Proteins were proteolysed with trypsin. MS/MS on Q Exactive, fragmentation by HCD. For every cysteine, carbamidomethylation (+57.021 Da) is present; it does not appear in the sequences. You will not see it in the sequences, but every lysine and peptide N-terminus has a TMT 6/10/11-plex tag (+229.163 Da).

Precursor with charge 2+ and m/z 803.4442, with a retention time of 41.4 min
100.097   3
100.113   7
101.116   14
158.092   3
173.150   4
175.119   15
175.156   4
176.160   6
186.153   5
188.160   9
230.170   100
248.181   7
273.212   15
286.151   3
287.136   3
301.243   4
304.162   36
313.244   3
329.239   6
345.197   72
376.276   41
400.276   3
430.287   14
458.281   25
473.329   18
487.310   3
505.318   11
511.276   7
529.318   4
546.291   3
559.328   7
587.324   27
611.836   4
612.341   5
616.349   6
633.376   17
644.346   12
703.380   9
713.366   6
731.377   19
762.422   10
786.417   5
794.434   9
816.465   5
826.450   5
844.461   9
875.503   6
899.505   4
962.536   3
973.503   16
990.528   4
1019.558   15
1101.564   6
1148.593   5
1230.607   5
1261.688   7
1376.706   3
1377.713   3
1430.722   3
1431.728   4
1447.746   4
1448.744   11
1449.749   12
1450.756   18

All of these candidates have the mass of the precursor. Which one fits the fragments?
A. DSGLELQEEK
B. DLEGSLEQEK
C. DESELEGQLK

(B)

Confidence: high, 99%
Annotated peaks:
- 376.28: y1+ +K
- 505.32: y2+ +E
- 633.38: y3+ +Q
- 762.42: y4+ +E
- 875.50: y5+ +L
- 962.54: y6+ +S
- 1019.56: y7+ +G
- 1148.59: y8+ +E
- 1261.69: y9+ +L
- 345.20: b1+ +D
- 458.28: b2+ +L
- 587.32: b3+ +E
- 644.35: b4+ +G
- 731.38: b5+ +S
- 844.46: b6+ +L
- 973.50: b7+ +E
- 1101.56: b8+ +Q
- 1230.61: b9+ +E
- 487.31: y2-H2O+
- 616.35: y3-NH3+
- 713.37: b5-H2O+
- 826.45: b6-H2O+
- 430.29: a2+
- 559.33: a3+
- 703.38: a5+
- 816.47: a6+
- 794.43: parent-H2O++
- 230.17: intact tag